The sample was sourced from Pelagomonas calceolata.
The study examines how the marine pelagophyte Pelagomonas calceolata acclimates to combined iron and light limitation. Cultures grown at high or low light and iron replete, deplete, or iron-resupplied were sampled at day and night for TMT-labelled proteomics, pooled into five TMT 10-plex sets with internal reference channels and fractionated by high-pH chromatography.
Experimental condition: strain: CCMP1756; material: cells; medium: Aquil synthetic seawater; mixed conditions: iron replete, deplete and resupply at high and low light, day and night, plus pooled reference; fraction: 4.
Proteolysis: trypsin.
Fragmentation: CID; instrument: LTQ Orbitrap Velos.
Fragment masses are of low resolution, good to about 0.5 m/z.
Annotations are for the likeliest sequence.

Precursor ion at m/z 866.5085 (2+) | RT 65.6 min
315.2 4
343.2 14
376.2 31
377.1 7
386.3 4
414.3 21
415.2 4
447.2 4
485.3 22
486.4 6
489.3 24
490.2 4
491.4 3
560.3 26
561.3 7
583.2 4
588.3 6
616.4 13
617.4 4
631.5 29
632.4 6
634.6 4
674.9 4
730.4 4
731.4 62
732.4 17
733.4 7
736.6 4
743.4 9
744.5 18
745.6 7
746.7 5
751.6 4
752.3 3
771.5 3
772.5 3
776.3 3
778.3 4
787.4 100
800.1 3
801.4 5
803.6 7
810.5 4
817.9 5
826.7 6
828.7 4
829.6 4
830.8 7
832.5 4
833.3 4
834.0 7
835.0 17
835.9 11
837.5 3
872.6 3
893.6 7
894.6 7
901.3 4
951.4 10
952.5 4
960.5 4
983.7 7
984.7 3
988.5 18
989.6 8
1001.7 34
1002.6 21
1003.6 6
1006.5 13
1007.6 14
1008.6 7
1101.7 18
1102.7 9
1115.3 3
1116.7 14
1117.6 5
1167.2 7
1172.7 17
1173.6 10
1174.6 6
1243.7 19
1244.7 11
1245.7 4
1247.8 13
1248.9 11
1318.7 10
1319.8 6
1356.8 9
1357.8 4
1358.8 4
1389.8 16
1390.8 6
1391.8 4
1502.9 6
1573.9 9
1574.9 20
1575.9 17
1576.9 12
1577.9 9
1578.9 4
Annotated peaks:
m/z 376.2: y1
m/z 489.3: y2
m/z 560.3: y3
m/z 631.5: y4
m/z 744.5: y5
m/z 872.6: y6
m/z 1001.7: y7
m/z 1116.7: y8
m/z 1247.8: y9
m/z 1318.7: y10
m/z 1389.8: y11
m/z 343.2: b1
m/z 414.3: b2
m/z 485.3: b3
m/z 616.4: b4
m/z 731.4: b5
m/z 988.5: b7
m/z 1101.7: b8
m/z 1172.7: b9
m/z 1243.7: b10
m/z 1356.8: b11
m/z 983.7: y7-H2O
m/z 386.3: a2
m/z 588.3: a4
m/z 832.5: a6
m/z 960.5: a7
m/z 377.1: y1 iso1
m/z 415.2: b2 iso1
m/z 486.4: b3 iso1
m/z 490.2: y2 iso1
m/z 561.3: y3 iso1
m/z 617.4: b4 iso1
m/z 632.4: y4 iso1
m/z 732.4: b5 iso1
m/z 745.6: y5 iso1
m/z 989.6: b7 iso1
m/z 1002.6: y7 iso1
m/z 1102.7: b8 iso1
m/z 1117.6: y8 iso1
m/z 1173.6: b9 iso1
m/z 1244.7: b10 iso1
m/z 1248.9: y9 iso1
m/z 1319.8: y10 iso1
m/z 1357.8: b11 iso1
m/z 1390.8: y11 iso1
Peptide: [+229.1629]-LAAMDEQLAALK[+229.1629] (secure)
Mods: a TMT 6/10/11-plex tag on the N-terminus and a TMT 6/10/11-plex tag on K12 | Precursor error: +1.0 ppm | Intensity explained: 58% | Cleavages seen: 11 of 11 | Protein: Uncharacterized protein (PCAL00307_LOCUS11027, A0A7S3ZVR4) | Residues: 585-596 | Species: Pelagomonas calceolata | Measured neutral mass: 1731.002 Da | Residues the ladder does not order: none